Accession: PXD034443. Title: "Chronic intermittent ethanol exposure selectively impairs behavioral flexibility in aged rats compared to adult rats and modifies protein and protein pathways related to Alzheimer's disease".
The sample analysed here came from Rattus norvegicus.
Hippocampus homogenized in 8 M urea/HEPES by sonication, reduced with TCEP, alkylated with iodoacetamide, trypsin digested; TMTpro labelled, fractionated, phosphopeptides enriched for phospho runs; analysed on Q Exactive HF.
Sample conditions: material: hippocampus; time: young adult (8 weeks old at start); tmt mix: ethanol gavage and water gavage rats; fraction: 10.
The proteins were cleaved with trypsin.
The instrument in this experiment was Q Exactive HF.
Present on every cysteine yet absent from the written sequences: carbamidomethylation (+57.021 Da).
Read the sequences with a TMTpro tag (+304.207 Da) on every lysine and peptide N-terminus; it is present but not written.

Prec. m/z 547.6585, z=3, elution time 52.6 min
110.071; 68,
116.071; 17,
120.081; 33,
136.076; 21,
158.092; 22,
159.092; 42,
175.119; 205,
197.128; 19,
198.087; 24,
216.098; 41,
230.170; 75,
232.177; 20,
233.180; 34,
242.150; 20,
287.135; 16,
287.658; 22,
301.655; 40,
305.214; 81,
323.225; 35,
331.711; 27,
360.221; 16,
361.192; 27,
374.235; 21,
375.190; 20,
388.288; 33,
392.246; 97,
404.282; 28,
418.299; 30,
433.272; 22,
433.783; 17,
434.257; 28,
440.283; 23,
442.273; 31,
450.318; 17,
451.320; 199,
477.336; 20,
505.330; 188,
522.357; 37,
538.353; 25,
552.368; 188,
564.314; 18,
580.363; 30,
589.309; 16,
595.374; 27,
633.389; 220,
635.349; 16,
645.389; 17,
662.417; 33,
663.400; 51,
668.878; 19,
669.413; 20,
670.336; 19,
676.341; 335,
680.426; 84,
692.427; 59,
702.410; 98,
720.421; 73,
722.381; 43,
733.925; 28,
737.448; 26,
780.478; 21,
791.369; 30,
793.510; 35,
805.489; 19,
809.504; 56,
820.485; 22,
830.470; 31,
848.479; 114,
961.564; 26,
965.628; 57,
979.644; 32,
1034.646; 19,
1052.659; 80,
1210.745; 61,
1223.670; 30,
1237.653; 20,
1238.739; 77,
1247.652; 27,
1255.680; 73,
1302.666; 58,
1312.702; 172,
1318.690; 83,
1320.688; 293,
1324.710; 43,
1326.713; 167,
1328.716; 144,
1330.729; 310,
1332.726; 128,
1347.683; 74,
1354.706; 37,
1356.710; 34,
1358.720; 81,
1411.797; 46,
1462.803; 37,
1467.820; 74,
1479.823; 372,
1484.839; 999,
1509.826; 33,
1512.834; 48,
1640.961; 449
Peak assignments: {"175.12": "y1", "589.31": "y4", "676.34": "y5", "791.37": "y6", "1223.67": "y7", "418.30": "b1", "965.63": "b3", "1052.66": "b4", "1238.74": "b5", "669.41": "b6++", "733.93": "b7++", "158.09": "y1-NH3", "287.14": "y2-NH3", "1034.65": "b4-H2O", "1210.75": "a5", "1640.96": "p", "159.09": "Imm-W", "305.21": "tag ion"}
Likeliest peptide: LKDSWVER
Confidence: strong, 90%
Modifications: only the fixed ones
Molecular formula: C62[13C]14H123N15[15N]4O20
Calculated mass: 1639.9543 Da
Precursor error: -0.4 ppm
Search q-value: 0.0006
From protein: Lanosterol 14-alpha demethylase (Cyp51a1, Q64654)
Location: 411-418